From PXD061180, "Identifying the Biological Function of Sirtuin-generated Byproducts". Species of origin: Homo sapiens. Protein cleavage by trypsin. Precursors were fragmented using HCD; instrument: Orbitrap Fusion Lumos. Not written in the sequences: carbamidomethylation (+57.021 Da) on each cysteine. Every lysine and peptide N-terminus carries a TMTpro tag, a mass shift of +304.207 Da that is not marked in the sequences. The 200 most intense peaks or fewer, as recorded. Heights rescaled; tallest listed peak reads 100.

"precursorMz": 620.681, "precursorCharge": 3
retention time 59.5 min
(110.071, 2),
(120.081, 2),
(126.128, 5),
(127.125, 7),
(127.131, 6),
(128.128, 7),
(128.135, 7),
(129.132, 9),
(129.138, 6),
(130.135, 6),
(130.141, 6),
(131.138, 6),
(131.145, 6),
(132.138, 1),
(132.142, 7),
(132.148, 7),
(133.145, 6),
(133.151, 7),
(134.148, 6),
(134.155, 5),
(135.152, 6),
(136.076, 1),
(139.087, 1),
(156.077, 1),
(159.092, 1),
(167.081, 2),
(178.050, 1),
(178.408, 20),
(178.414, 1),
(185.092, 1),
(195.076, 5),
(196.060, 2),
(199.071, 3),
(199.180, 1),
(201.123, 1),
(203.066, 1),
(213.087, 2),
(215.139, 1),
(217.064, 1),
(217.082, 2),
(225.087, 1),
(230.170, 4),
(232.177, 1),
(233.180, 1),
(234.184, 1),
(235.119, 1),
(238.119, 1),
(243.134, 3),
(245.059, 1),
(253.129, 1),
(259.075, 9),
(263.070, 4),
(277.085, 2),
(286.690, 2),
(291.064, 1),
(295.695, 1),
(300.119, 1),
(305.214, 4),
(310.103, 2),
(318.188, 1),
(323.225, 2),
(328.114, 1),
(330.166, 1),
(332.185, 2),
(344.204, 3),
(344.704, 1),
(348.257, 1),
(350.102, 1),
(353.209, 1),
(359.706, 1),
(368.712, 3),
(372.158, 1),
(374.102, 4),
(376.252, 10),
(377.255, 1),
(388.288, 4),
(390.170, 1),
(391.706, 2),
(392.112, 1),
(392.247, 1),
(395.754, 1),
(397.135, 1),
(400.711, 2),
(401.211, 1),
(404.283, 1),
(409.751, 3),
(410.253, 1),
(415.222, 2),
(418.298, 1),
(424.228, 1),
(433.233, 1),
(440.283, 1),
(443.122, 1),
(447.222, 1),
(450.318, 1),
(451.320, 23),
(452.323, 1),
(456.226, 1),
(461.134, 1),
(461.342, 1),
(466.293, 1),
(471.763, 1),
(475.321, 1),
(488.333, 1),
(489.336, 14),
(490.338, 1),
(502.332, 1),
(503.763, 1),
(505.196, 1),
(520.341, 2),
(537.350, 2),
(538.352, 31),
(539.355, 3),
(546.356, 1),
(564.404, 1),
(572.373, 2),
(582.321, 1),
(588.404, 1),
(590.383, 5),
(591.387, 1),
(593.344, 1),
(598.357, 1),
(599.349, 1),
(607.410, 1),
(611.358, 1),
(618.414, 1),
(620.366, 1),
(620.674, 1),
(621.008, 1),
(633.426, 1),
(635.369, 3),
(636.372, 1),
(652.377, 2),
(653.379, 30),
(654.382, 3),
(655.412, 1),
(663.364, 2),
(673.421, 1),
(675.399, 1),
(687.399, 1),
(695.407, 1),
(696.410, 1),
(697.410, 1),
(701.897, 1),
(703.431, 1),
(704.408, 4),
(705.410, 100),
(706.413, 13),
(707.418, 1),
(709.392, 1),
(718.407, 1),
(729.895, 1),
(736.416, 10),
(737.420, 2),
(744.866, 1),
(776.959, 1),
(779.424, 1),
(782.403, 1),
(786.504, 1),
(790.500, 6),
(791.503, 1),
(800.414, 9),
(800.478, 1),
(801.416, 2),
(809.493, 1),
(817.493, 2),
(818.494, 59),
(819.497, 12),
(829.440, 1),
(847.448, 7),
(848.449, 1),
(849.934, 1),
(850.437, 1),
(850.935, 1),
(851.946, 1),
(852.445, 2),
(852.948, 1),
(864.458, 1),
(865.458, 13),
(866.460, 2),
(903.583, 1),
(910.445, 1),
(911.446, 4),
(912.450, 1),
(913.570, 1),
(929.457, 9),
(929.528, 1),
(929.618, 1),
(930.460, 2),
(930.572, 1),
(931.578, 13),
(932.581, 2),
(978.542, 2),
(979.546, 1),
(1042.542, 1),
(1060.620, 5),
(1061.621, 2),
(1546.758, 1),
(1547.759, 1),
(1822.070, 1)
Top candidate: AITDIIEM[Oxidation]DSK (firm)
PTMs: oxidation on M8 | Elemental formula: C68[13C]14H140N14[15N]4O27S | Matched intensity: 80% | Order not fixed by the main ion series: none
Ions assigned: 705.410 [b4], 818.494 [b5], 538.352 [y2], 653.379 [y3], 451.320 [y1], 489.336 [b2], 931.578 [b6], 865.458 [y5-CH4SO], 706.413 [b4 13C], 819.497 [b5 13C], 736.416 [y4-CH4SO], 376.252 [b1], 259.075 [internal EM[Oxidation]-H2O], 129.132 [reporter], 800.414 [y4], 929.457 [y5], 128.128 [reporter], 133.151 [reporter], 127.125 [reporter], 132.148 [reporter], 128.135 [reporter], 132.142 [reporter], 134.148 [reporter], 129.138 [reporter], 130.135 [reporter], 131.145 [reporter], 131.138 [reporter], 135.152 [reporter], 130.141 [reporter], 127.131 [reporter], 790.500 [a5], 133.145 [reporter], 590.383 [b3], 126.128 [reporter], 134.155 [reporter], 1060.620 [b7], 374.102 [internal EM[Oxidation]D-H2O], 263.070 [internal M[Oxidation]D], 305.214 [whole tag], 911.446 [y5-H2O], 635.369 [y3-H2O], 243.134 [internal IE], 654.382 [y3 13C], 539.355 [y2 13C], 368.712 [y4-CH4SO++], 199.071 [internal TD-H2O], 932.581 [b6 13C], 400.711 [y4++], 520.341 [y2-H2O], 277.085 [internal EM[Oxidation]], 866.460 [y5-CH4SO 13C], 801.416 [y4 13C], 217.082 [internal TD], 1061.621 [b7 13C], 572.373 [b3-H2O], 978.542 [y6-CH4SO], 930.460 [y5 13C], 737.420 [y4-CH4SO 13C], 391.706 [y4-H2O++], 452.323 [y1 13C], 215.139 [internal IT], 392.112 [internal EM[Oxidation]D], 687.399 [b4-H2O], 599.349 [precursor-CH4SO+++], 390.170 [internal IEM[Oxidation]], 903.583 [a6], 350.102 [internal M[Oxidation]DS], 1042.542 [y6], 912.450 [y5-H2O 13C], 791.503 [a5 13C], 782.403 [y4-H2O], 203.066 [internal DS], 490.338 [b2 13C], 505.196 [internal IEM[Oxidation]D], 591.387 [b3 13C], 800.478 [b5-H2O], 461.342 [a2], 348.257 [a1], 372.158 [internal IEM[Oxidation]-H2O], 318.188 [y3-H2O++], 456.226 [y5-H2O++], 330.166 [internal ITD], 401.211 [y4++ 13C], 132.138 [reporter], 979.546 [y6-CH4SO 13C], 636.372 [y3-H2O 13C], 377.255 [b1 13C], 913.570 [b6-H2O], 707.418 [b4 13C2]